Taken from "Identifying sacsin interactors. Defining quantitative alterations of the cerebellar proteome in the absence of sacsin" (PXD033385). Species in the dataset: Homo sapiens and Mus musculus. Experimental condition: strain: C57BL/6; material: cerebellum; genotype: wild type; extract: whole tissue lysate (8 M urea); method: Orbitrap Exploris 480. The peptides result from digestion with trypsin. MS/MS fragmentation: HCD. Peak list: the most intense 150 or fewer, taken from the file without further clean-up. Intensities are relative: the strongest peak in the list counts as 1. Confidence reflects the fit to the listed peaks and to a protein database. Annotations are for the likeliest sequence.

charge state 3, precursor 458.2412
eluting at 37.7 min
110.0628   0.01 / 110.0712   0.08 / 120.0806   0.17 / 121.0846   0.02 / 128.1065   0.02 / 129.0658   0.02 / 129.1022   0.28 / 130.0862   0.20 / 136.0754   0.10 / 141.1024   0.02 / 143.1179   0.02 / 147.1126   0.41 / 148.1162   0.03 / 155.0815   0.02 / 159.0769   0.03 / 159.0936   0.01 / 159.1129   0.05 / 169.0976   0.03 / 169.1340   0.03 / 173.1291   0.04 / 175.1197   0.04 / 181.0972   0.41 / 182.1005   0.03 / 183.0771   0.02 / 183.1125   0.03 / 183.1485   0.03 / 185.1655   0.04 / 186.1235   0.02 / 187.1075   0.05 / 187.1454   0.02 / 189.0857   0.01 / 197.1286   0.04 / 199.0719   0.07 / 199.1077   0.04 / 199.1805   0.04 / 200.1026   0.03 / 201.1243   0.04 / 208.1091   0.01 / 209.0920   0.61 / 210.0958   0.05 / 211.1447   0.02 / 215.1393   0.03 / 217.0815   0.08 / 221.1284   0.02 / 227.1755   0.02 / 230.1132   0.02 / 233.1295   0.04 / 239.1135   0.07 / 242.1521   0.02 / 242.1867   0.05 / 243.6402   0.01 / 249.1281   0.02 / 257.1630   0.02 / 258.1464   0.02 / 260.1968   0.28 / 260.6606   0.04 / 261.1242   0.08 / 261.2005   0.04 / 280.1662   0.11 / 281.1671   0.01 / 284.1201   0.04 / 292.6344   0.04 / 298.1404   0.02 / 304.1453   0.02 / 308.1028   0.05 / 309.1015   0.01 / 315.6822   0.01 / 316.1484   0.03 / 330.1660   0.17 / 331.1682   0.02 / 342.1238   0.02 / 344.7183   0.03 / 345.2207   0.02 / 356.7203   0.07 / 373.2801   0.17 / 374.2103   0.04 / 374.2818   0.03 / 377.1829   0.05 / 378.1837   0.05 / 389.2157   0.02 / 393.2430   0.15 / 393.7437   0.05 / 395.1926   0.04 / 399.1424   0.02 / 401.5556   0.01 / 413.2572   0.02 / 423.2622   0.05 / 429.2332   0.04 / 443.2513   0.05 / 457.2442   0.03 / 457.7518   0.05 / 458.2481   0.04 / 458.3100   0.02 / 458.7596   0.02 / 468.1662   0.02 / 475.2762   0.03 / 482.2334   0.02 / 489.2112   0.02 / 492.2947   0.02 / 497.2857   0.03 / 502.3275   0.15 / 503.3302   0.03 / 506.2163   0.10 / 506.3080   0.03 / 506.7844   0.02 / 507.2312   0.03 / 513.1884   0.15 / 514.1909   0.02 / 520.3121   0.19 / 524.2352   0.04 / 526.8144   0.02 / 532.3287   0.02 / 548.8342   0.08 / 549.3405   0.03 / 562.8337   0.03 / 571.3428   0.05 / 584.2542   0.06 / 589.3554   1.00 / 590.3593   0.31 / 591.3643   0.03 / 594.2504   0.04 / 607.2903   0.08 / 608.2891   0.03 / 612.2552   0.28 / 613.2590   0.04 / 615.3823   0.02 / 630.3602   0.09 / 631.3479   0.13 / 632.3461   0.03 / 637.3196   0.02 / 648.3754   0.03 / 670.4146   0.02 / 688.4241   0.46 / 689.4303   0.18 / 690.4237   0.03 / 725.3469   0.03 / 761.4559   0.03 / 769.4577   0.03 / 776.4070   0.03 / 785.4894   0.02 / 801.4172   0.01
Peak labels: y1 at 147.1126 | y2 at 260.1968 | y3 at 423.2622 | y4 at 520.3121 | y4(2+) at 260.6606 | y5 at 648.3754 | y6 at 761.4559 | b2 at 239.1135 | b3 at 342.1238 | b4 at 399.1424 | b5 at 513.1884 | b6 at 612.2552 | b7 at 725.3469 | y1-H2O at 129.1022 | y1-NH3 at 130.0862 | y2-H2O at 242.1867 | y5-NH3 at 631.3479 | b6-H2O at 594.2504 | PYL internal at 374.2103 | Imm-H at 110.0712 | Imm-Y at 136.0754 | y1 iso1 at 148.1162 | y2 iso1 at 261.2005 | b5 iso1 at 514.1909 | b6 iso1 at 613.2590 | y5-NH3 iso1 at 632.3461
Suggested sequence: THCGNVLQPYLK [0.99]
Mods: none
Formula: C61H97N17O17S
Calculated monoisotopic mass: 1371.6969 Da
Mass error: +3.5 ppm
Matched intensity: 27%
Bonds covered: 10 of 11
Source protein: Phytanoyl-CoA hydroxylase-interacting protein (Phyhip, Q8K0S0)
Organism: Mus musculus